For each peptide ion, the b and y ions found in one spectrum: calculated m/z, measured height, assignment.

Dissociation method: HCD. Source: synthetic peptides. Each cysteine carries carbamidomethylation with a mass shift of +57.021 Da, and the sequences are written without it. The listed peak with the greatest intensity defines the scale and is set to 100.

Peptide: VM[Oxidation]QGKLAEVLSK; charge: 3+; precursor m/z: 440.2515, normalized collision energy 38
(147.113 | 41) (y1)
(234.145 | 100) (y2)
(247.111 | 17) (b2)
(347.229 | 43) (y3)
(375.170 | 4) (b3)
(432.191 | 4) (b4)
(437.229 | 3) (b8 2+)
(446.297 | 23) (y4)
(472.792 | 2) (y9 2+)
(560.286 | 3) (b5)
(575.340 | 17) (y5)
(610.339 | 9) (y11 2+)
(646.377 | 34) (y6)
(673.370 | 3) (b6)
(744.407 | 1) (b7)
(759.461 | 21) (y7)
(873.450 | 7) (b8)
(887.556 | 3) (y8)
(944.578 | 10) (y9)

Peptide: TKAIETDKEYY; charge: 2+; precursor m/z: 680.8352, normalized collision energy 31
(182.081 | 34) (y1)
(230.150 | 100) (b2)
(301.187 | 65) (b3)
(345.145 | 60) (y2)
(414.271 | 36) (b4)
(508.767 | 24) (b9 2+)
(543.314 | 13) (b5)
(590.298 | 41) (b10 2+)
(602.282 | 16) (y4)
(630.311 | 32) (y10 2+)
(717.309 | 20) (y5)
(759.388 | 27) (b7)
(818.357 | 35) (y6)
(887.483 | 17) (b8)
(947.399 | 45) (y7)
(1016.526 | 35) (b9)
(1060.483 | 27) (y8)
(1131.520 | 89) (y9)
(1179.589 | 14) (b10)

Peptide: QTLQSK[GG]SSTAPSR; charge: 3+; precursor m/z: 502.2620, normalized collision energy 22
(175.119 | 2) (y1)
(180.106 | 9) (y3 2+)
(215.624 | 4) (y4 2+)
(230.114 | 12) (b2)
(266.148 | 6) (y5 2+)
(309.664 | 7) (y6 2+)
(343.198 | 10) (b3)
(353.180 | 6) (y7 2+)
(359.204 | 100) (y3)
(400.717 | 8) (b6 2+)
(430.241 | 63) (y4)
(444.233 | 9) (b7 2+)
(471.256 | 13) (b4)
(474.249 | 17) (y8 2+)
(487.749 | 8) (b8 2+)
(517.765 | 47) (y9 2+)
(531.289 | 74) (y5)
(538.273 | 8) (b9 2+)
(558.288 | 8) (b5)
(573.791 | 15) (b10 2+)
(581.794 | 16) (y10 2+)
(618.321 | 51) (y6)
(638.336 | 37) (y11 2+)
(688.860 | 10) (y12 2+)
(705.353 | 58) (y7)
(800.426 | 3) (b6)
(1034.522 | 1) (y9)

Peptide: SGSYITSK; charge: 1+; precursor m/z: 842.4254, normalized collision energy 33
(145.061 | 4) (b2)
(147.113 | 19) (y1)
(232.093 | 32) (b3)
(234.145 | 33) (y2)
(335.193 | 100) (y3)
(395.156 | 52) (b4)
(448.277 | 34) (y4)
(508.240 | 17) (b5)
(609.288 | 13) (b6)
(611.340 | 9) (y5)
(696.320 | 3) (b7)
(698.372 | 7) (y6)
(755.393 | 3) (y7)

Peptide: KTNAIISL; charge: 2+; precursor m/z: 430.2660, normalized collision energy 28
(132.102 | 47) (y1)
(219.134 | 100) (y2)
(230.150 | 2) (b2)
(264.661 | 2) (b5 2+)
(332.218 | 4) (y3)
(344.193 | 2) (b3)
(364.719 | 4) (b7 2+)
(415.230 | 20) (b4)
(528.314 | 73) (b5)
(641.398 | 57) (b6)
(728.430 | 20) (b7)

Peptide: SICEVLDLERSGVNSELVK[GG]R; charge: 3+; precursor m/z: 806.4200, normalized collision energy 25
(175.119 | 5) (y1)
(201.123 | 19) (b2)
(361.154 | 14) (b3)
(417.257 | 6) (y2)
(480.267 | 7) (y7 2+)
(490.197 | 18) (b4)
(516.325 | 7) (y3)
(589.265 | 12) (b5)
(608.306 | 5) (b10 2+)
(629.409 | 8) (y4)
(679.879 | 13) (y11 2+)
(744.400 | 24) (y12 2+)
(758.452 | 5) (y5)
(800.942 | 22) (y13 2+)
(845.484 | 7) (y6)
(858.455 | 67) (y14 2+)
(914.997 | 97) (y15 2+)
(959.527 | 20) (y7)
(964.532 | 51) (y16 2+)
(1029.053 | 54) (y17 2+)
(1109.068 | 100) (y18 2+)

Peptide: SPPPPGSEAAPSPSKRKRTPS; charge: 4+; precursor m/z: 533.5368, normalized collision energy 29
(106.050 | 7) (y1)
(185.092 | 10) (b2)
(203.103 | 3) (y2)
(282.145 | 2) (b3)
(414.242 | 20) (y11 3+)
(437.921 | 5) (y12 3+)
(461.600 | 2) (y13 3+)
(515.267 | 1) (b16 3+)
(528.817 | 4) (y9 2+)
(533.272 | 22) (b6)
(533.625 | 19) (y15 3+)
(572.333 | 3) (y10 2+)
(584.983 | 3) (y17 3+)
(617.334 | 16) (y18 3+)
(620.304 | 3) (b7)
(620.860 | 100) (y11 2+)
(643.682 | 4) (b19 3+)
(649.685 | 59) (y19 3+)
(656.378 | 16) (y12 2+)
(691.897 | 12) (y13 2+)
(749.346 | 12) (b8)
(756.418 | 2) (y14 2+)
(820.384 | 10) (b9)
(876.971 | 2) (y17 2+)
(891.421 | 2) (b10)

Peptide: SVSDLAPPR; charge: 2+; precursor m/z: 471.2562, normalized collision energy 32
(175.119 | 16) (y1)
(187.108 | 39) (b2)
(272.172 | 5) (y2)
(274.140 | 5) (b3)
(369.224 | 64) (y3)
(389.167 | 7) (b4)
(440.262 | 54) (y4)
(553.346 | 45) (y5)
(668.373 | 19) (y6)
(755.405 | 100) (y7)